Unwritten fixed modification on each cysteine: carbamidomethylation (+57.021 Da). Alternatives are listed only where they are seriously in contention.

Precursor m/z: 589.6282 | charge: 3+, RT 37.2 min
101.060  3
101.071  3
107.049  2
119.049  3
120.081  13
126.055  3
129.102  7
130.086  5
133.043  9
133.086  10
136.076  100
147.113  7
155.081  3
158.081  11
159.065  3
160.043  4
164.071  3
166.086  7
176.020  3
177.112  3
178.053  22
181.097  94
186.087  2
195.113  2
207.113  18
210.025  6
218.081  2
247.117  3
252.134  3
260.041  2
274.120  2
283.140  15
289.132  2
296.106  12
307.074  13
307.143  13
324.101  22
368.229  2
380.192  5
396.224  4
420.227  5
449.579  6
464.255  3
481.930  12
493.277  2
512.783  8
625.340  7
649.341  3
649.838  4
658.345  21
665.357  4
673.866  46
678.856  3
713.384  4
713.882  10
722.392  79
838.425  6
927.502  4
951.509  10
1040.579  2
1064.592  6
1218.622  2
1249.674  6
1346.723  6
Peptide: YCPPGQILFRDICK (confidence 99%)
Formula: C79H123N21O21S2 | Monoisotopic mass: 1765.8644 Da | Error: -0.9 ppm | Explained intensity: 62% | Backbone bonds with an ion: 9 of 13 | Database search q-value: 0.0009 | Residues the ladder does not order: Y1-C2, G5-Q6, F9-D11
Assigned peaks:
101.060  3 ?
101.071  3 Imm-Q
107.049  2 ?
119.049  3 ?
120.081  13 Imm-F
126.055  3 ?
129.102  7 y(1)-H2O
130.086  5 y(1)-NH3
133.043  9 Imm-C(cam)
133.086  10 ?
136.076  100 Imm-Y
147.113  7 y(1)
155.081  3 int PG
158.081  11 ?
159.065  3 ?
160.043  4 ?
164.071  3 ?
166.086  7 ?
176.020  3 ?
177.112  3 ?
178.053  22 ?
181.097  94 ?
186.087  2 int GQ
195.113  2 int PP
207.113  18 ?
210.025  6 ?
218.081  2 ?
247.117  3 ?
252.134  3 int PPG
260.041  2 ?
274.120  2 int IC
283.140  15 int PGQ
289.132  2 y(2)-H2O
296.106  12 a(2)
307.074  13 ?
307.143  13 y(2)
324.101  22 b(2)
368.229  2 ?
380.192  5 int PPGQ
396.224  4 int PGQI
420.227  5 y(3)
449.579  6 y(11)+++
464.255  3 ?
481.930  12 y(12)+++
493.277  2 int PPGQI
512.783  8 ?
625.340  7 y(10)++
649.341  3 ?
649.838  4 ?
658.345  21 ?
665.357  4 y(11)-NH3++
673.866  46 y(11)++
678.856  3 ?
713.384  4 y(12)-H2O++
713.882  10 y(12)-NH3++
722.392  79 y(12)++
838.425  6 y(6)
927.502  4 ?
951.509  10 y(7)
1040.579  2 ?
1064.592  6 y(8)
1218.622  2 ?
1249.674  6 y(10)
1346.723  6 y(11)

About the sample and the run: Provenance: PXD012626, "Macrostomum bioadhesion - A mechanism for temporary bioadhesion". The sample material stems from Macrostomum lignano. Sample details: strain: DV1; material: adhesive footprints. Digestion: trypsin. Run on Q Exactive, fragmented with HCD.